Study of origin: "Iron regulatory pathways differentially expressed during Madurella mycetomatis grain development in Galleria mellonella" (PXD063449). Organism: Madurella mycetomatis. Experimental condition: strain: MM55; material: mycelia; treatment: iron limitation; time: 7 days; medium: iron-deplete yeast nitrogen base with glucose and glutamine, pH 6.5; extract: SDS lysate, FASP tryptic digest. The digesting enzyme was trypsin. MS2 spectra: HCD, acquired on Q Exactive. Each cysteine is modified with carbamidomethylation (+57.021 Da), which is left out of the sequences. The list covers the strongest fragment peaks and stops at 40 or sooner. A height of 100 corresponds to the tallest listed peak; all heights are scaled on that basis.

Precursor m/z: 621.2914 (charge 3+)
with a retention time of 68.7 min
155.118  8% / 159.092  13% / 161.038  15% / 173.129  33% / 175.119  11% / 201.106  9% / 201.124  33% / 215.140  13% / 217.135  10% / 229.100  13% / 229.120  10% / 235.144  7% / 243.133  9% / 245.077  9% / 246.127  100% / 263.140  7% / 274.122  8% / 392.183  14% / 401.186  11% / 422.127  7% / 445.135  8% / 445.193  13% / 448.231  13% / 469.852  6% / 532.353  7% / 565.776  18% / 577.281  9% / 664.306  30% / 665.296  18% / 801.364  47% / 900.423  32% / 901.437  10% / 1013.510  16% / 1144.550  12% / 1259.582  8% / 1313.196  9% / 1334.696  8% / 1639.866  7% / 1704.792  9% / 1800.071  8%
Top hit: CISLEDMLVHSEWSR (high)
Modifications: only the fixed ones | Elemental formula: C79H124N22O26S2 | Precursor error: +1.3 ppm | Matched intensity: 68% | Cleavages seen: 9 of 14 | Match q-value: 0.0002
Assignments: 159.092 -> Imm-W, 173.129 -> internal-IS-CO, 175.119 -> y1, 201.124 -> internal-IS, 215.140 -> internal-LE-CO, 243.133 -> internal-LE, 245.077 -> internal-ED, 246.127 -> a2, 274.122 -> b2, 392.183 -> y6-H2O^2, 401.186 -> y6^2, 445.193 -> internal-SLED, 448.231 -> y3, 664.306 -> y5, 801.364 -> y6, 900.423 -> y7, 1013.510 -> y8, 1144.550 -> y9, 1259.582 -> y10